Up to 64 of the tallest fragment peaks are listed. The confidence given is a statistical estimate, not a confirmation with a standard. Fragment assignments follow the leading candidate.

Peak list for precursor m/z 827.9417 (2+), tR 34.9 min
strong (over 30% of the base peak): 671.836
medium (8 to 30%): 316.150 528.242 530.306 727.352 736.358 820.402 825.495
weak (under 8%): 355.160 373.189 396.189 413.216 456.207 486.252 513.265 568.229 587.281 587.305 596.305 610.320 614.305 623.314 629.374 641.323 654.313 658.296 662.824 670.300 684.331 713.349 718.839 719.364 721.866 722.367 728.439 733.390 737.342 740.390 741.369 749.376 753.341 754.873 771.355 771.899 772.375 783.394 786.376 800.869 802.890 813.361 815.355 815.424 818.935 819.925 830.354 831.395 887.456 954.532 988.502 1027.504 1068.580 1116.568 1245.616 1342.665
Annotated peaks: {"y5": 530.306, "y6 +V": 629.374, "y7 +V": 728.439, "y8 +P": 825.495, "y9 +E": 954.532, "y10 +N": 1068.580, "y14^2": 721.866, "b5": 486.252, "b6 +T": 587.305, "y14-NH3^2": 713.349, "b8-NH3": 813.361, "p-H2O^2": 818.935, "y14^2+i": 722.367}
Sequence: IVSADTNEPVVGANIR, 99%
Modified residues: none | Formula: C70H119N21O25 | Calculated mass: 1653.8686 Da | Intensity explained: 17% | Backbone bonds with an ion: 8 of 15 | Order taken from the database: I1-V2, S3-D5, G12-R16

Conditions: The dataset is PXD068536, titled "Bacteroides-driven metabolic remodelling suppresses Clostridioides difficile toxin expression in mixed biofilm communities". The sample derives from Phocaeicola dorei CL02T00C15. The sample: strain: CL02T00C15; medium: SAB+ broth. The digestion used trypsin. Mass spectrometer used: timsTOF Pro.